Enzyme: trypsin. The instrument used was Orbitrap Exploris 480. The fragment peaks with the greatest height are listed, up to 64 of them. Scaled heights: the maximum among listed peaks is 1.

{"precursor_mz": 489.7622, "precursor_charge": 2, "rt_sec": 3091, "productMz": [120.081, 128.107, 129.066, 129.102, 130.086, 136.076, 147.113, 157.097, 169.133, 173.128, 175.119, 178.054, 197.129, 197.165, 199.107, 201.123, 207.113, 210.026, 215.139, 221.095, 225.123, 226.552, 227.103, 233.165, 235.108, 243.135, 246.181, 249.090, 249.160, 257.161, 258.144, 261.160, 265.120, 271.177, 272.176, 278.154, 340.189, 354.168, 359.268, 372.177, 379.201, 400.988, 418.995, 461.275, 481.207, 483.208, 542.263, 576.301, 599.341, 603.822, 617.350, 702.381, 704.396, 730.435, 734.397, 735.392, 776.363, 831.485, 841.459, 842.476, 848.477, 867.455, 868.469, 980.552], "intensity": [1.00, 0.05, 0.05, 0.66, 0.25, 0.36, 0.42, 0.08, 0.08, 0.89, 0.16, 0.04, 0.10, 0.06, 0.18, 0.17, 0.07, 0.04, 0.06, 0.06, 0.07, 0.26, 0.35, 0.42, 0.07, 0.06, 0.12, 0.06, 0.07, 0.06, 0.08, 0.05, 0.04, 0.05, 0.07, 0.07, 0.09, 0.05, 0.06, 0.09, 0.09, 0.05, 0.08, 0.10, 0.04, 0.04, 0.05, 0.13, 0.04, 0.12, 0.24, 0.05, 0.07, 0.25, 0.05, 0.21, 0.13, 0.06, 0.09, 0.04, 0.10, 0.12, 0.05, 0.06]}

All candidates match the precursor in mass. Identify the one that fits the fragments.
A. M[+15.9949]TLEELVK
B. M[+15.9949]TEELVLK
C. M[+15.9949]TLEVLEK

A
A count of matched b and y ions gives 7 for A, 5 for B and 5 for C.

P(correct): 99%
Peak identities: y1-H2O (129.102), y1-NH3 (130.086), y1 (147.113), a2 (221.095), y2 (246.181), b2 (249.090), y3 (359.268), y5-H2O (599.341), y5 (617.350), y6 (730.435), y7 (831.485)